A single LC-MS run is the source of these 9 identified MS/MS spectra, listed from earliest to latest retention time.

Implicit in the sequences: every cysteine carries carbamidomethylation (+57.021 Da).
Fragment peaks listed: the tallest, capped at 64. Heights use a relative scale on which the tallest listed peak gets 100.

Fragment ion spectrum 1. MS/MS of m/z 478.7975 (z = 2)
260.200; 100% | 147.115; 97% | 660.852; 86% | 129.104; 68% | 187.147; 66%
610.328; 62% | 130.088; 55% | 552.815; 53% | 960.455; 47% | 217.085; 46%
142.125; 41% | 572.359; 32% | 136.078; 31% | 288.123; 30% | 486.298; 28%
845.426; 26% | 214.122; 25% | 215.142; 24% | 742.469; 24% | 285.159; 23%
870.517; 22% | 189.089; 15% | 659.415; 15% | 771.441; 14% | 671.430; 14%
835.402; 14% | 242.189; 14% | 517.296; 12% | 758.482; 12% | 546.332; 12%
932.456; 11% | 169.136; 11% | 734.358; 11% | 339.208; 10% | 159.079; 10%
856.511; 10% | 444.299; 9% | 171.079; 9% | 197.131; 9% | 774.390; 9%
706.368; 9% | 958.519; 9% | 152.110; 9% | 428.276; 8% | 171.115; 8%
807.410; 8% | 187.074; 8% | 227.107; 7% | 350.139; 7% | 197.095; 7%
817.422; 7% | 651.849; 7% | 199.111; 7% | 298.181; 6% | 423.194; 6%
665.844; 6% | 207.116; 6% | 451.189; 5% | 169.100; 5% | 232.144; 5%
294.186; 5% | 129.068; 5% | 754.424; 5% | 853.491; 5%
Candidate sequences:
- VNAVQVIGR at M+1: 90%
Residues whose order the peaks leave open: V6-I7, G8-R9
Marked peaks: b2-NH3 (197.095); b2 (214.122); y2 (232.144); b3 (285.159); y4 (444.299); y5 (572.359); y6 (671.430); y7 (742.469); y8 (856.511)

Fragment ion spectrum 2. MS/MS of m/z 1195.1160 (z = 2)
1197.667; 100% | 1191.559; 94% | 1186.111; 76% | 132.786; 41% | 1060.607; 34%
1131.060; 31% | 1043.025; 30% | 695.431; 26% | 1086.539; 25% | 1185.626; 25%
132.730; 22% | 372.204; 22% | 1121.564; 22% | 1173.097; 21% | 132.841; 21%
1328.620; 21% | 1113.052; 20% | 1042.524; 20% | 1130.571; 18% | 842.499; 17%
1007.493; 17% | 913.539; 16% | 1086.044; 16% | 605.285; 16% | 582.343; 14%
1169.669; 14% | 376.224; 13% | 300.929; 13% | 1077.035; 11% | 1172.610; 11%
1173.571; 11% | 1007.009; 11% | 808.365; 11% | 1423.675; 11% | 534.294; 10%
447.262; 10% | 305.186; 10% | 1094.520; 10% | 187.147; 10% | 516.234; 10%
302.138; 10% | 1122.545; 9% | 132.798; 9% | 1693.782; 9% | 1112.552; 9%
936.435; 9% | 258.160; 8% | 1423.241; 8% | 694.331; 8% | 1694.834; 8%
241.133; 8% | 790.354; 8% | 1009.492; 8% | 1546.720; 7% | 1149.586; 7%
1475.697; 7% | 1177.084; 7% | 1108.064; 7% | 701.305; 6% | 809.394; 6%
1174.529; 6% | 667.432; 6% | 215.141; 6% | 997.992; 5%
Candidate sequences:
- TRNPIIFAFHPSAQNCSAASAK at M+1: 99%
Residues whose order the peaks leave open: T1-R2, P4-I5, P11-A13
Marked peaks: b2-NH3 (241.133); b2 (258.160); y3 (305.186); b3 (372.204); y4 (376.224); y5 (447.262); y6 (534.294); b5 (582.343); a6 (667.432); y7 (694.331); b6 (695.431); y8-H2O (790.354); y8 (808.365); b7 (842.499); b8 (913.539); y9 (936.435); b18-H2O++ (997.992); b18++ (1007.009); b19++ (1042.524); b19++ iso1 (1043.025); b9 (1060.607); b20-H2O++ (1077.035); b20++ (1086.044); b20++ iso1 (1086.539); b21-H2O++ (1112.552); b21-NH3++ (1113.052); b21++ (1121.564); a10 (1169.669); y12-NH3 (1174.529); parent-NH3++ (1186.111); y12 (1191.559); b10 (1197.667); y13 (1328.620); y14 (1475.697); y15 (1546.720); y16 (1693.782)

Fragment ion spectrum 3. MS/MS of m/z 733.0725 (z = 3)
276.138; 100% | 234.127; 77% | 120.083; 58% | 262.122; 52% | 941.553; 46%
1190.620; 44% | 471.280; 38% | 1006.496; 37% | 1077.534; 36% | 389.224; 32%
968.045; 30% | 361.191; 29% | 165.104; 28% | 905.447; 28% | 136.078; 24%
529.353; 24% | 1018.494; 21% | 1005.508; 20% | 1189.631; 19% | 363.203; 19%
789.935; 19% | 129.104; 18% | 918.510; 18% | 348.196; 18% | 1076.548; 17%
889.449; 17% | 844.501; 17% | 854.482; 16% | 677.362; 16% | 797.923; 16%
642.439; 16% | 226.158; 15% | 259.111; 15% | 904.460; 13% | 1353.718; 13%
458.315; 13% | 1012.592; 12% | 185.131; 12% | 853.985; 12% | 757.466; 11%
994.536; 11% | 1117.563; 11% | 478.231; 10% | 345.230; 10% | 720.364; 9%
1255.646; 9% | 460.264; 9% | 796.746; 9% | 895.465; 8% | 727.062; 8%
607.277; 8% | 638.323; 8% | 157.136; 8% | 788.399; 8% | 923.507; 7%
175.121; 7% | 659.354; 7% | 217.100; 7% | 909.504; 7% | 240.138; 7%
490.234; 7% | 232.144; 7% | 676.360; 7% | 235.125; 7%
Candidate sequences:
- NFVEKPKPEDAPSDLAIIGR at M+1: 99%
Residues whose order the peaks leave open: N1-F2, P6-K7, P8-D10
Marked peaks: imm. F (120.083); internal-LA-CO (157.136); y1 (175.121); internal-LA (185.131); internal-KP (226.158); y2 (232.144); a2 (234.127); b2 (262.122); y3 (345.230); b3 (361.191); y4 (458.315); y9++ (471.280); b4 (490.234); y5 (529.353); internal-PKPEDA (638.323); y6 (642.439); y13++ (677.362); parent-NH3+++ (727.062); y7 (757.466); y15++ (789.935); y8 (844.501); y16++ (853.985); y16++ iso1 (854.482); y17-H2O++ (909.504); y17++ (918.510); b8-NH3 (923.507); y9 (941.553); y18++ (968.045); y10 (1012.592); b11 (1255.646); y13 (1353.718)

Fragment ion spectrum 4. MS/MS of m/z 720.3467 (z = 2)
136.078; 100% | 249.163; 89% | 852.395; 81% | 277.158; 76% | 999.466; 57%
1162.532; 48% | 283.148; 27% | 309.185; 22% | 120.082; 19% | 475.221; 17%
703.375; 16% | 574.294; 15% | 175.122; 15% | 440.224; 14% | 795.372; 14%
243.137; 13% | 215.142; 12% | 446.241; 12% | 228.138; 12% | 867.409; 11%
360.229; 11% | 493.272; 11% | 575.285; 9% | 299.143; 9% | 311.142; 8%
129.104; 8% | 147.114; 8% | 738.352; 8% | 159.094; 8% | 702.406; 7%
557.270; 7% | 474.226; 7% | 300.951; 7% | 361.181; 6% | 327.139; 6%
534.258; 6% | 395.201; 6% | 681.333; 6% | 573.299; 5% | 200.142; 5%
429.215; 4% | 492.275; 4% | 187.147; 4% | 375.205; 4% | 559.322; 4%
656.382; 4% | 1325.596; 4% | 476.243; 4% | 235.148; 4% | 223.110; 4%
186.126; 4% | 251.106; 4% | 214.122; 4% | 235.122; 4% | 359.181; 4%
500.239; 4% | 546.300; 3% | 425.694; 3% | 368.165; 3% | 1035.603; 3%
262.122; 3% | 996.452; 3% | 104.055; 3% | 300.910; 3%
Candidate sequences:
- LYYFGGYEAAER at M+1: 99%
Residues whose order the peaks leave open: A10-E11
Marked peaks: imm. F (120.082); imm. Y (136.078); y1 (175.122); a2 (249.163); internal-FGG (262.122); b2 (277.158); internal-YF-CO (283.148); internal-YY-CO (299.143); internal-YF (311.142); internal-YY (327.139); internal-YFG (368.165); y3 (375.205); y4-NH3 (429.215); b3 (440.224); y4 (446.241); y9++ (500.239); y5-H2O (557.270); y5 (575.285); y6 (738.352); y7 (795.372); y8 (852.395); y9 (999.466); y10 (1162.532); y11 (1325.596)

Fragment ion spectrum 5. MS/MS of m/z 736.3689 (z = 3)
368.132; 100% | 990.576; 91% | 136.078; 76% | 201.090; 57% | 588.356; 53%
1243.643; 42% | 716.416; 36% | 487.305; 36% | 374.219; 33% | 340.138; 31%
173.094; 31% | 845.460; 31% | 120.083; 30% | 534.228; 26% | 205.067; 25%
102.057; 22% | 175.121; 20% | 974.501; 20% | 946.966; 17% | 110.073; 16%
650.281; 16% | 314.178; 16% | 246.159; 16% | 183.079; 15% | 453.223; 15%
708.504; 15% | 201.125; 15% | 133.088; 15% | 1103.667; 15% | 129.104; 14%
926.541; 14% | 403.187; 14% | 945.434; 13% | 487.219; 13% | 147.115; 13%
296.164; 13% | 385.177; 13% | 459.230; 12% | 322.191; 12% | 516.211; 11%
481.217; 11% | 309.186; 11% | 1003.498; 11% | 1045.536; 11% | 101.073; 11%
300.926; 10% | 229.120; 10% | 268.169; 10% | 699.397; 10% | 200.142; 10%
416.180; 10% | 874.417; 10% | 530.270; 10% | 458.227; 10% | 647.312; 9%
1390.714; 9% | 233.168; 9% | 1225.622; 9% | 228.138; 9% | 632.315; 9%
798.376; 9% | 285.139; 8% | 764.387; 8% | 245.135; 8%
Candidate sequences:
- EAIYAMHFPTAEEQTIQAR at M+1: 99%
Residues whose order the peaks leave open: E1-A2, Y4-M6, P9-T10
Marked peaks: imm. Q (101.073); a1 (102.057); imm. H (110.073); imm. F (120.083); imm. Y (136.078); a2 (173.094); y1 (175.121); b2-H2O (183.079); b2 (201.090); y2 (246.159); internal-HF (285.139); b3-H2O (296.164); b3 (314.178); y3 (374.219); internal-MHF (416.180); b4-H2O (459.230); internal-AMHF (487.219); y4 (487.305); b5-H2O (530.270); y5 (588.356); y6 (716.416); y13++ (764.387); b7-H2O (798.376); y7 (845.460); b8-H2O (945.434); y16++ (946.966); y8 (974.501); y17++ (1003.498); y9 (1045.536); y11-H2O (1225.622); y11 (1243.643); y12 (1390.714)

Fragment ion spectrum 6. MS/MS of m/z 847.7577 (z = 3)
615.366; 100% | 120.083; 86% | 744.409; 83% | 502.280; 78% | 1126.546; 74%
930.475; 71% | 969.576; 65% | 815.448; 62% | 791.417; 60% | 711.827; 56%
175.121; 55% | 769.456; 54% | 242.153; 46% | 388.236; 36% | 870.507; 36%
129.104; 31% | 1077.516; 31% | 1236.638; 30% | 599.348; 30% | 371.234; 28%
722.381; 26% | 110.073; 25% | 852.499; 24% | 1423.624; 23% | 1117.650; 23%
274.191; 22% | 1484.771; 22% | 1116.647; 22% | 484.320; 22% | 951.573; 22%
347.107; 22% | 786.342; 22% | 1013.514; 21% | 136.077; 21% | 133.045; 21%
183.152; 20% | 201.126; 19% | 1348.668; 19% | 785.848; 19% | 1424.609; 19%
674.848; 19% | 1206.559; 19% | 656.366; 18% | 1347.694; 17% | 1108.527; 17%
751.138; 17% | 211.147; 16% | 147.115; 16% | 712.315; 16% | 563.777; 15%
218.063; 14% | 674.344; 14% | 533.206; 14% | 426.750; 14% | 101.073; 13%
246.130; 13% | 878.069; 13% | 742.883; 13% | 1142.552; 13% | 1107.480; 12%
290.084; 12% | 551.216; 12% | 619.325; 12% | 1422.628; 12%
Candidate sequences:
- KEIIDGITVFGCEM[Oxidation]DAELNNVR at M+2: 99%
Residues whose order the peaks leave open: K1-I3, G11-C12
Marked peaks: imm. F (120.083); imm. C(cam) (133.045); y1 (175.121); internal-TV (201.126); internal-GC (218.063); y2 (274.191); internal-CE (290.084); internal-GCE (347.107); b3 (371.234); y3 (388.236); b8-H2O++ (426.750); b4 (484.320); y4 (502.280); b5 (599.348); y5 (615.366); b6 (656.366); y12++ (712.315); y6 (744.409); b7 (769.456); y13++ (785.848); y7 (815.448); b8-H2O (852.499); b8 (870.507); y8 (930.475); b9-H2O (951.573); b9 (969.576); y9-CH4SO (1013.514); y9 (1077.516); b10 (1116.647); b10 iso1 (1117.650); y10 (1206.559); y12 (1423.624)

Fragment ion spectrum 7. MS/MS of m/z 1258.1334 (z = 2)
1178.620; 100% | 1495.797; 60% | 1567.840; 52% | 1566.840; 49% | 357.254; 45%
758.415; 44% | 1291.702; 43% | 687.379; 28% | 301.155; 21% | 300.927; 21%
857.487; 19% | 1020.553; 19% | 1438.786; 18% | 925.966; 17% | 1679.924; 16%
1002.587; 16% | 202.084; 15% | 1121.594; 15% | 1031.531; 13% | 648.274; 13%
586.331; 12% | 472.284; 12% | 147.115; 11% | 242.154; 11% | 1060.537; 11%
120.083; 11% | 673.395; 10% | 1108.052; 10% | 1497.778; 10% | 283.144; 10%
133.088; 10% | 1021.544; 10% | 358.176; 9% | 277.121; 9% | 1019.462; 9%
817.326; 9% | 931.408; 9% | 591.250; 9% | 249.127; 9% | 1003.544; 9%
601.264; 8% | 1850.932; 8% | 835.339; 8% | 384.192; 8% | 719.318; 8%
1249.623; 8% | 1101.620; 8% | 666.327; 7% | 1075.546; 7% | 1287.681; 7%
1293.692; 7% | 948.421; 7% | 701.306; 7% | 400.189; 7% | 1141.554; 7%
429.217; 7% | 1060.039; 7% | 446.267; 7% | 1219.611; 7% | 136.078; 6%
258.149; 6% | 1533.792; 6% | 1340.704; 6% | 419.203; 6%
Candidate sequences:
- NSVGAGDSM[Oxidation]IAGFIGTYVATNDPIK at M+1: 99%
Residues whose order the peaks leave open: N1-S2, G6-D7, S8-M9, P23-I24
Marked peaks: imm. F (120.083); imm. Y (136.078); y1 (147.115); b2 (202.084); internal-IAG (242.154); b3-H2O (283.144); b3 (301.155); y3 (357.254); b4 (358.176); internal-SM[Oxidation]IA (419.203); b5 (429.217); y4 (472.284); y5 (586.331); b7 (601.264); y6 (687.379); y7 (758.415); b9-H2O (817.326); b9 (835.339); y8 (857.487); b10-NH3 (931.408); b10 (948.421); b11 (1019.462); y9 (1020.553); y10 (1121.594); y11 (1178.620); y12 (1291.702); y13 (1438.786); y14 (1495.797); y15 (1566.840); y15 iso1 (1567.840); y16 (1679.924)

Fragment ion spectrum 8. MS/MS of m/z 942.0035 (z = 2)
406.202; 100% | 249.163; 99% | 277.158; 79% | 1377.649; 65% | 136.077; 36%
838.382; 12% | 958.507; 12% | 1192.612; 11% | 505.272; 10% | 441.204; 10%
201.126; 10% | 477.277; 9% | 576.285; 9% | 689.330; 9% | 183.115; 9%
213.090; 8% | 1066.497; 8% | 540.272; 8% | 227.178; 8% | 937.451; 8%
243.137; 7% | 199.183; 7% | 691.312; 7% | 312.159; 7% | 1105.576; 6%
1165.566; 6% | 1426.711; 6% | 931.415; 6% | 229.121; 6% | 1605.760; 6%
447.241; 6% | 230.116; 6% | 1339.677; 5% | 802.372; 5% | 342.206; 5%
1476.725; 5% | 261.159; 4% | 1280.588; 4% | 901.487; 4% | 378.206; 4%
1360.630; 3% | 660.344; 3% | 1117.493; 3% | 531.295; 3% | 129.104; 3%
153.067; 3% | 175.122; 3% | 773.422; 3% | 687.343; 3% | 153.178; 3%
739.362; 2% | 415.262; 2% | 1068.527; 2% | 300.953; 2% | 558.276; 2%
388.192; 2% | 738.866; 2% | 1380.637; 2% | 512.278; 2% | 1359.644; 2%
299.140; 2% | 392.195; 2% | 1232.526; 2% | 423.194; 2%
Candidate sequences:
- LLTQSFSFGGALENLER at M+1: 90%
Residues whose order the peaks leave open: T3-Q4, G10-A11, N14-E16
Marked peaks: y1 (175.122); a2 (199.183); b2 (227.178); y4 (531.295); y5 (660.344); y6 (773.422); y8 (901.487); y9 (958.507); y10 (1105.576); y11 (1192.612); y12 (1339.677); y13 (1426.711)

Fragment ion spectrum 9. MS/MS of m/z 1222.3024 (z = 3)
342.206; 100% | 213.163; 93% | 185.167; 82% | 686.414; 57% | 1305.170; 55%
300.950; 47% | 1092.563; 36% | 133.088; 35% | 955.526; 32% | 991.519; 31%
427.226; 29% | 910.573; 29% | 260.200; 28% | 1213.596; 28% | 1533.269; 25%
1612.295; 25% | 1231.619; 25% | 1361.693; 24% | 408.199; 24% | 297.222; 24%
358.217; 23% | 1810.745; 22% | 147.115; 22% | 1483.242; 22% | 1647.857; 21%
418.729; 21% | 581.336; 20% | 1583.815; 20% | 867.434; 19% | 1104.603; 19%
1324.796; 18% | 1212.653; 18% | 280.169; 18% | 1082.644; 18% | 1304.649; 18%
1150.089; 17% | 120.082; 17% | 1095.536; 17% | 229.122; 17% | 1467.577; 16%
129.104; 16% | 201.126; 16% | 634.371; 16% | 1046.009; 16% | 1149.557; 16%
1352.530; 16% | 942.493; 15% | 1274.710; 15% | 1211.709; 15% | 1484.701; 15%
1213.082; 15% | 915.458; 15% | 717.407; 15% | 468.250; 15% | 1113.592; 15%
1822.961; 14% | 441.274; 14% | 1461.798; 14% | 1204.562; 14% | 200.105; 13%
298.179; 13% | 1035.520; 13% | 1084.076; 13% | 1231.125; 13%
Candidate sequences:
- IVEVGTVDEIFYN[Deamidated]PQHPYTWGLISSMPTLDIK at M+1: 90%
Residues whose order the peaks leave open: I1-V2, V7-E9, P14-W20, G21-L22, S24-M26, P27-D30
Marked peaks: imm. F (120.082); y1-H2O (129.104); y1 (147.115); a2 (185.167); internal-TV (201.126); b2 (213.163); internal-VE (229.122); y2 (260.200); b3 (342.206); b4 (441.274); b6-H2O (581.336); y6 (686.414); b9 (942.493); y9 (991.519); y18-NH3++ (1035.520); y19-NH3++ (1084.076); y19++ (1092.563); y10 (1104.603); y20++ (1150.089); y21++ (1231.619); y12 (1274.710); y22++ (1305.170); y23++ (1361.693); y26++ (1533.269); y27++ (1583.815); y28++ (1612.295)

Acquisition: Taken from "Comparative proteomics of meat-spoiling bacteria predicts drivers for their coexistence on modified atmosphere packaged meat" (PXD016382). Recorded for this sample: material: bacterial cells; medium: meat simulation medium; time: exponential growth phase. Cleavage enzyme: trypsin. Spectra from Q Exactive HF-X, fragmentation method HCD.